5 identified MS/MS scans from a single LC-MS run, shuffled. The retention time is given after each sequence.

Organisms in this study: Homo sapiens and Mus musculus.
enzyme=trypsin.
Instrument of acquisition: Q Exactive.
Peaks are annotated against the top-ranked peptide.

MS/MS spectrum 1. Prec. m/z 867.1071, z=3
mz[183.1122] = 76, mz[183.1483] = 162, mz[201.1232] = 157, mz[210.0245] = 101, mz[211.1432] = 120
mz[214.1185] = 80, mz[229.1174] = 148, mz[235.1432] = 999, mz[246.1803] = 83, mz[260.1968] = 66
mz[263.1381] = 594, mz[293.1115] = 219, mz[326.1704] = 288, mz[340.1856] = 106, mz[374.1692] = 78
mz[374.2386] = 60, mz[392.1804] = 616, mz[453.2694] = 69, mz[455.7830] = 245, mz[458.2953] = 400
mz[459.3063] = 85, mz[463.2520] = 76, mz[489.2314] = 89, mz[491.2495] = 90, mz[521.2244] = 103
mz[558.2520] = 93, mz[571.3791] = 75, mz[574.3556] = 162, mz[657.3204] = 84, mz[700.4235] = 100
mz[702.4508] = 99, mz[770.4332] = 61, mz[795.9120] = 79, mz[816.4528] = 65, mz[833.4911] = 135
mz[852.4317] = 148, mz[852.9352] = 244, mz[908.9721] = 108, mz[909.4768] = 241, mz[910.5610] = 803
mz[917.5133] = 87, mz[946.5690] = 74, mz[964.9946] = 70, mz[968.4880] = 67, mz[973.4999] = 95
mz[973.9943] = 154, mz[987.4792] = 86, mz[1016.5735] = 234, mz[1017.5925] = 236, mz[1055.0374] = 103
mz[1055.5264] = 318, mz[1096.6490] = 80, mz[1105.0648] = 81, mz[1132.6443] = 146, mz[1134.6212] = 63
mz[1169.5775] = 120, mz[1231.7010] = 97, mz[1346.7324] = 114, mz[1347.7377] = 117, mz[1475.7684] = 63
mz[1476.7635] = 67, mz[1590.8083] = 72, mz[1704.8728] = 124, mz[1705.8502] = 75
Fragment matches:
- 246.1803: y2 +VK
- 374.2386: y3 +Q
- 574.3556: y5 +SL
- 702.4508: y6 +K
- 833.4911: y7 +M
- 946.5690: y8 +L
- 1017.5925: y9 +A
- 1132.6443: y10 +D
- 1231.7010: y11 +V
- 1346.7324: y12 +D
- 1475.7684: y13 +E
- 852.4317: y15^2 +NN
- 908.9721: y16^2 +I
- 973.4999: y17^2 +E
- 1055.0374: y18^2 +Y
- 263.1381: b2 +YV
- 392.1804: b3 +E
- 491.2495: b4 +V
- 816.4528: y7-17
- 964.9946: y17-17^2
- 374.1692: b3-18
- 235.1432: a2
- 463.2520: a4
- 229.1174: internal VE
- 293.1115: internal YE
- 521.2244: internal EVYE
- 852.9352: y15^2 iso1
- 973.9943: y17^2 iso1
- 1347.7377: y12 iso1
- 1476.7635: y13 iso1
Proposed peptides:
1. YVEVYEINNEDVDALMKSLQVK (0.99)
Probably co-isolated: ISKQLAEFVPLDYSVPIEIPTIK/3 at m/z 867.49, with b2 201.1232, y2 260.1968, y4 458.2953, y5 571.3791, y6 700.4235, b7 770.4332, y8 910.5610, b9 1016.5735
tR = 136.2 min

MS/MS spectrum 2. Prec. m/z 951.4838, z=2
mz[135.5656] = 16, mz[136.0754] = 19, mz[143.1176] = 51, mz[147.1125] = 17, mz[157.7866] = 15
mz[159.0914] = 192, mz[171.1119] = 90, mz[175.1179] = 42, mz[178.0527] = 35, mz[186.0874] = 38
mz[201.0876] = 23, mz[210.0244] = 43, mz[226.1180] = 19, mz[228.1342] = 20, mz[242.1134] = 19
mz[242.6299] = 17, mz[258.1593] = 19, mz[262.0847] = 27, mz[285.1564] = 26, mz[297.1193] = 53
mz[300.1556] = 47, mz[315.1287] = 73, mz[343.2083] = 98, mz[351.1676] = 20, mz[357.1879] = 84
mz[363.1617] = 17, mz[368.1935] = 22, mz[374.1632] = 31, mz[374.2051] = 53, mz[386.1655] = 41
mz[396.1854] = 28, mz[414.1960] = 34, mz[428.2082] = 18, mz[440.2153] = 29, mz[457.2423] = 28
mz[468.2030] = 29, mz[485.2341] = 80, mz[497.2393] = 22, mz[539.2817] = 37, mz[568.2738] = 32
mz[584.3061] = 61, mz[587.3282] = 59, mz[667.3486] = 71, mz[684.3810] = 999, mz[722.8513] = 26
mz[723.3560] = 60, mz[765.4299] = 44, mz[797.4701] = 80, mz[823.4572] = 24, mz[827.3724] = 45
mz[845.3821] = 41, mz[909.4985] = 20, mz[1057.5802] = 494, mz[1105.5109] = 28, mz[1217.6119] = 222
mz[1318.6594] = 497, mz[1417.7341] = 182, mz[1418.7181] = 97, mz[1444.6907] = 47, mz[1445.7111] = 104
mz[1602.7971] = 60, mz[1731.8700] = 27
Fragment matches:
- 175.1179: y1 +R
- 343.2083: y3 +PA
- 587.3282: y5 +PF
- 684.3810: y6 +P
- 797.4701: y7 +L
- 1057.5802: y9 +PY
- 1217.6119: y10 +C[Carbamidomethyl]
- 1318.6594: y11 +T
- 1417.7341: y12 +V
- 1602.7971: y14 +GQ
- 1731.8700: y15 +E
- 171.1119: b2 +VA
- 300.1556: b3 +E
- 485.2341: b5 +GQ
- 584.3061: b6 +V
- 845.3821: b8 +TC[Carbamidomethyl]
- 1105.5109: b10 +PY
- 468.2030: b5-17
- 667.3486: b7-18
- 827.3724: b8-18
- 143.1176: a2
- 457.2423: a5
- 186.0874: internal GQ
- 201.0876: internal AE
- 228.1342: internal QV
- 262.0847: internal TC[Carbamidomethyl]
- 285.1564: internal GQV
- 297.1193: internal EGQ-18
- 315.1287: internal EGQ
- 374.2051: internal PYL
- 386.1655: internal AEGQ
- 414.1960: internal EGQV
- 136.0754: immonium Y
Proposed peptides:
1. VAEGQVTC[Carbamidomethyl]PYLPPFPAR (0.99)
tR = 118.2 min

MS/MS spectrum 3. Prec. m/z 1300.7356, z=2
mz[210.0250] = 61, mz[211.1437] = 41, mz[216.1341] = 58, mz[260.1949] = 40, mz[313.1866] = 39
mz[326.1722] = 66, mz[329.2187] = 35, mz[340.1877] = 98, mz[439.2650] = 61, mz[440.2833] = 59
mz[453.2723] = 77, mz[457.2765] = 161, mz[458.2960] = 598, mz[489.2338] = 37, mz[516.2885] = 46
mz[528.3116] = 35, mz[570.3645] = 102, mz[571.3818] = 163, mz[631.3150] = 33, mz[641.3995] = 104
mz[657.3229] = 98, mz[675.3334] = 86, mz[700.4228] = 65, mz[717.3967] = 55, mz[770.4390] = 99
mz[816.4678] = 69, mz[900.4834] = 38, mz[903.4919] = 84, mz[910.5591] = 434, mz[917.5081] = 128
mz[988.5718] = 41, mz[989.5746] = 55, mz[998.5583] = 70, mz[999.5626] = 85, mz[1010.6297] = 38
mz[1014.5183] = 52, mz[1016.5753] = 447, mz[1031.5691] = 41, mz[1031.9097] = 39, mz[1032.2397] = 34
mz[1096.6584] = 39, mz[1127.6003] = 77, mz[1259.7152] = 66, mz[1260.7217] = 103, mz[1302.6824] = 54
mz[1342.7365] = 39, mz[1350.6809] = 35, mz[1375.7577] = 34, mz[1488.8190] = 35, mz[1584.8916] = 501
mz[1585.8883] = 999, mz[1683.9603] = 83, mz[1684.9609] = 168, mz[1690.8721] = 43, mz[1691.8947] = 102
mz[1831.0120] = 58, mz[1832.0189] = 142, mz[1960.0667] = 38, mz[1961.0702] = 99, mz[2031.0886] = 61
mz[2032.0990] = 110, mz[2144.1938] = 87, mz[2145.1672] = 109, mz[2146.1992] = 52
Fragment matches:
- 260.1949: y2 +IK
- 458.2960: y4 +PT
- 571.3818: y5 +I
- 700.4228: y6 +E
- 910.5591: y8 +PI
- 1096.6584: y10 +SV
- 1259.7152: y11 +Y
- 1584.8916: y14 +PLD
- 1683.9603: y15 +V
- 1831.0120: y16 +F
- 1960.0667: y17 +E
- 2031.0886: y18 +A
- 2144.1938: y19 +L
- 329.2187: b3 +ISK
- 457.2765: b4 +Q
- 570.3645: b5 +L
- 641.3995: b6 +A
- 770.4390: b7 +E
- 917.5081: b8 +F
- 1016.5753: b9 +V
- 440.2833: y4-18
- 439.2650: b4-18
- 900.4834: b8-17
- 998.5583: b9-18
- 999.5626: b9-17
- 211.1437: internal PL
- 216.1341: internal SK
- 313.1866: internal QLA
- 326.1722: internal PLD
- 340.1877: internal PIE
- 453.2723: internal PIEI
- 489.2338: internal PLDY
- 675.3334: internal PLDYSV
- 1684.9609: y15 iso1
- 2032.0990: y18 iso1
Proposed peptides:
1. ISKQLAEFVPLDYSVPIEIPTIK (0.99)
tR = 136.0 min

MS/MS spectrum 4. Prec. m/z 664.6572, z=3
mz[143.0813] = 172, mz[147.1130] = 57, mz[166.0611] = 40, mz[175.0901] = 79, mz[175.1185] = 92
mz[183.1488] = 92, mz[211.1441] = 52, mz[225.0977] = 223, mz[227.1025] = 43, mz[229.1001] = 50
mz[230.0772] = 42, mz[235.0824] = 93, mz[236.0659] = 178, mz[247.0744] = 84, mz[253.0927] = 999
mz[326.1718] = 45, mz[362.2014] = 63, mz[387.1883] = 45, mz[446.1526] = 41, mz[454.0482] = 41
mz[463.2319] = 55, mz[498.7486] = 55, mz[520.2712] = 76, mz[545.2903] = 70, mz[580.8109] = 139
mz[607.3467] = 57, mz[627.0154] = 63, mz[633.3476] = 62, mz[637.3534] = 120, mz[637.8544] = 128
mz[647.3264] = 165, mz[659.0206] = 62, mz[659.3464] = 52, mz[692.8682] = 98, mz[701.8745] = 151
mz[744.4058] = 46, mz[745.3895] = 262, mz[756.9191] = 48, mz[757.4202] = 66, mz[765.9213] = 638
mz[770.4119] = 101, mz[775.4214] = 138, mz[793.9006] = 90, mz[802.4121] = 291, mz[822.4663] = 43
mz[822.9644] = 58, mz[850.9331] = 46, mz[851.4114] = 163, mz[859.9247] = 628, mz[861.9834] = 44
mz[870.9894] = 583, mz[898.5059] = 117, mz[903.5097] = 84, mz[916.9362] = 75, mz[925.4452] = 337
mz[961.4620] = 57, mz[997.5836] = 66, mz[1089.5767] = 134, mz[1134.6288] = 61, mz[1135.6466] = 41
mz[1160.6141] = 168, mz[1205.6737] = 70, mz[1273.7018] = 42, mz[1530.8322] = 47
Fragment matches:
- 175.1185: y1 +R
- 647.3264: y5
- 775.4214: y6 +K
- 903.5097: y7 +K
- 1089.5767: y9 +GE
- 545.2903: y9^2
- 1160.6141: y10 +A
- 580.8109: y10^2
- 1273.7018: y11 +I
- 637.3534: y11^2
- 701.8745: y12^2 +E
- 745.3895: y13^2 +S
- 802.4121: y14^2 +N
- 859.9247: y15^2 +D
- 925.4452: y16^2 +M
- 143.0813: b2 +AA
- 692.8682: y12-18^2
- 793.9006: y14-17^2
- 851.4114: y15-17^2
- 916.9362: y16-17^2
- 230.0772: internal DN
- 247.0744: internal MD
- 446.1526: internal DNSE
- 637.8544: y11^2 iso1
Proposed peptides:
1. AAMDNSEIAGEKKSAQWR (0.99)
Probably co-isolated: DHPLPEVAHVKHLSASQK/3 at m/z 665.02, with y1 147.1130, b2 253.0927, y3 362.2014, b4 463.2319, y5 520.2712, y7 770.4119, y8 898.5059, y9 997.5836, y10 1134.6288, y11 1205.6737, y14 1530.8322
tR = 62.0 min

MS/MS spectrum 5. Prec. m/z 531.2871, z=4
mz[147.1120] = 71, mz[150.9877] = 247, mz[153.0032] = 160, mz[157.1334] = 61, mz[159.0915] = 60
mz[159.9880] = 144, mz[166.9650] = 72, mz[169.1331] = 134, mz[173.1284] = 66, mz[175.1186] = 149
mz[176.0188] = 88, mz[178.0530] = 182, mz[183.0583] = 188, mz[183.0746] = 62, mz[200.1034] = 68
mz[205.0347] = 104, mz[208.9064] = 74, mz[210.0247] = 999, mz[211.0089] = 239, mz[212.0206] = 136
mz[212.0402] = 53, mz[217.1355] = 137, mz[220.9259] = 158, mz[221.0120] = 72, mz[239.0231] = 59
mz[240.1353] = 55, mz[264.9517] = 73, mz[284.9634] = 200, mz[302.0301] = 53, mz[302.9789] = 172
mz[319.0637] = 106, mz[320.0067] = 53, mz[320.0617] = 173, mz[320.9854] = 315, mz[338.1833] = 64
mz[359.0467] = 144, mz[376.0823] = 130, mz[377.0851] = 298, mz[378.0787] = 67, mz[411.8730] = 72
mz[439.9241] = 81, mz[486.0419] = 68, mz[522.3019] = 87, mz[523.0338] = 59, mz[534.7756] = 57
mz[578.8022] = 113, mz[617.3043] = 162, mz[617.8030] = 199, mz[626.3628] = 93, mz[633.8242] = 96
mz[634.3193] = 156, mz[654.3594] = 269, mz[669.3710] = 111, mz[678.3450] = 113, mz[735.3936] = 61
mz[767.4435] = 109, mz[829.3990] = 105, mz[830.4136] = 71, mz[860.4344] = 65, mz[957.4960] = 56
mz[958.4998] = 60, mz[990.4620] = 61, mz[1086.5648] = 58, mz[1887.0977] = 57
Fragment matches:
- 175.1186: y1 +R
- 338.1833: y2 +Y
- 522.3019: y4 +AL
- 669.3710: y5 +F
- 829.3990: y6 +C[Carbamidomethyl]
- 957.4960: y7 +K
- 578.8022: y9^2 +AQ
- 678.3450: y11^2 +AQ
- 654.3594: b6
- 767.4435: b7 +L
- 534.7756: y8-17^2
- 634.3193: y10-17^2
- 240.1353: b4-17^2
- 626.3628: a6
- 958.4998: y7 iso1
Proposed peptides:
1. LRPESALAQAQKC[Carbamidomethyl]FALYR (0.99)
tR = 118.6 min